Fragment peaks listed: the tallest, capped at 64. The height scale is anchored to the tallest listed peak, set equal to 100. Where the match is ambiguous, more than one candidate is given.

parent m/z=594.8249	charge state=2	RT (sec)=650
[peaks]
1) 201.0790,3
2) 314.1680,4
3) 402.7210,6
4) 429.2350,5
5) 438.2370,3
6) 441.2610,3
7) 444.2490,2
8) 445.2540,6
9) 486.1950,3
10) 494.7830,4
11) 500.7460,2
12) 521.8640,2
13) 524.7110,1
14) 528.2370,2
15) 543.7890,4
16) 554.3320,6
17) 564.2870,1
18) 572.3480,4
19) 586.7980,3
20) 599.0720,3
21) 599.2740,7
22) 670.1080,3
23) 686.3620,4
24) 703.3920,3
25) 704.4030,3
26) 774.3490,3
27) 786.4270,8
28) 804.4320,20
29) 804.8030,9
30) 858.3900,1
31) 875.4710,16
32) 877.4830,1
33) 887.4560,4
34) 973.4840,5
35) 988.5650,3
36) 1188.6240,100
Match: AELATMKPTAR
Confidence: confident, 99%
Monoisotopic mass: 1187.6332 Da | Mass error: +1.7 ppm | Backbone bonds with an ion: 6 of 10 | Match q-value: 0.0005 | Source protein: D-3-phosphoglycerate dehydrogenase (PDIGIT_LOCUS4657, A0A9W4U8E8) | Location: 221-231 | Organism: Periconia digitata | Precursor neutral mass: 1187.635 Da | Order not fixed by the main ion series: A1-E2, P8-R11
Peak identities:
444.2490 y(4)
572.3480 y(5)
703.3920 y(6)
804.4320 y(7)
402.7210 y(7)^2+
875.4710 y(8)
438.2370 y(8)^2+
988.5650 y(9)
494.7830 y(9)^2+
314.1680 b(3)
554.3320 y(5)-H2O
686.3620 y(6)-NH3
786.4270 y(7)-H2O
429.2350 y(8)-H2O^2+
599.2740 b(6)-H2O

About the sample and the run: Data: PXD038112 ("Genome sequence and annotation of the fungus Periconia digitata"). The sample material stems from Periconia digitata. Sample conditions: strain: Y3 (CNCM I-4278); material: mycelium. The digestion used trypsin. Instrument = timsTOF Pro.